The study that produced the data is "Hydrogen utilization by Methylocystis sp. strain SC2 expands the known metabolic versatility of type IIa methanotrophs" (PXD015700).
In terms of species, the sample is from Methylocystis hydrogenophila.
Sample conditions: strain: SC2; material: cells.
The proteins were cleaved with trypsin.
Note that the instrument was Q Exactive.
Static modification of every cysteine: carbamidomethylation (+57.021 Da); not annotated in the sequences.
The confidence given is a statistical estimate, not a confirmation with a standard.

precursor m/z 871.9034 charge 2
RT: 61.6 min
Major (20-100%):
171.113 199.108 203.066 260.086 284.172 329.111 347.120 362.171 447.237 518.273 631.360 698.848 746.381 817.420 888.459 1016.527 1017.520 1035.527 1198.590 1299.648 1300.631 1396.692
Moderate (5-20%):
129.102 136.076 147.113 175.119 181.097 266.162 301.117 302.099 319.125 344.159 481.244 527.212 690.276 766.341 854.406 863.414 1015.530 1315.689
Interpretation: SDGSPTYFAADIAYHK (secure, 99%)
Mods: none; Error: -1.4 ppm; Backbone bonds with an ion: 14 of 15; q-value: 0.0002; Measured neutral mass: 1741.792 Da
Matched peaks:
- y1-H2O, 129.102
- imm(Y), 136.076
- y1, 147.113
- internal-PT-CO, 171.113
- internal-PT-H2O, 181.097
- internal-PT, 199.108
- b2, 203.066
- b3, 260.086
- y2-H2O, 266.162
- y2, 284.172
- a4, 319.125
- b4-H2O, 329.111
- internal-PTY-H2O, 344.159
- b4, 347.120
- internal-PTY, 362.171
- y3, 447.237
- y4, 518.273
- b6-H2O, 527.212
- y5, 631.360
- b7-H2O, 690.276
- y12(2+), 698.848
- y6, 746.381
- y7, 817.420
- y8, 888.459
- y9-H2O, 1017.520
- y9, 1035.527
- y10, 1198.590
- y11, 1299.648
- y12, 1396.692